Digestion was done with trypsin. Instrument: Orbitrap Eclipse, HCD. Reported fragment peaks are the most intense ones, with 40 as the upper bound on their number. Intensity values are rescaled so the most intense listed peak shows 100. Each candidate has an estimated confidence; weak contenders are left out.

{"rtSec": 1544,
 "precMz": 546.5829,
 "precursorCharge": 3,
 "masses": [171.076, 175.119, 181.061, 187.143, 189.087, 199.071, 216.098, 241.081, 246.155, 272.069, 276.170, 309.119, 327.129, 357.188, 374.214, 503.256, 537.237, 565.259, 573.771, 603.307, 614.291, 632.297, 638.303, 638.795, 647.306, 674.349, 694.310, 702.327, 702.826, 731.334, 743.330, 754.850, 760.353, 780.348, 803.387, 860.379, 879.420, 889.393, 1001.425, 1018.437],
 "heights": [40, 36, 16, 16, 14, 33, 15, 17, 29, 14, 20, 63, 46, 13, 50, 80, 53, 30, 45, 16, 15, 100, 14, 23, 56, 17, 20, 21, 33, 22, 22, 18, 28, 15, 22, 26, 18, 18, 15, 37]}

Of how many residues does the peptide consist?
Length: 13 residues.

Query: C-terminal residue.
Residue: arginine (R).

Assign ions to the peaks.
175.119 [y1+] | 189.087 [a2+] | 199.071 [b2-H2O+] | 216.098 [SQ internal] | 246.155 [y2+] | 276.170 [FK internal] | 327.129 [b3-H2O+] | 357.188 [y3-NH3+] | 374.214 [y3+] | 503.256 [y4+] | 565.259 [y9-NH3++] | 573.771 [y9++] | 614.291 [y5-H2O+] | 632.297 [y5+] | 638.303 [y10-H2O++] | 638.795 [y10-NH3++] | 647.306 [y10++] | 702.327 [y11-H2O++] | 702.826 [y11-NH3++] | 731.334 [b6-H2O+] | 743.330 [y6-NH3+] | 754.850 [y12++] | 760.353 [y6+] | 860.379 [b7-H2O+] | 889.393 [y7+] | 1001.425 [y8-NH3+] | 1018.437 [y8+]

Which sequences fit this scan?
ESQFKEEQEEQAR
Conf.: very high, 99%
Other candidates: -

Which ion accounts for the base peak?
The ion y5+ accounts for m/z 632.297: the last 5 residues (EEQAR), charge 1+.

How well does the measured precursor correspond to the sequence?
Computed m/z 546.5849, giving -3.7 ppm error.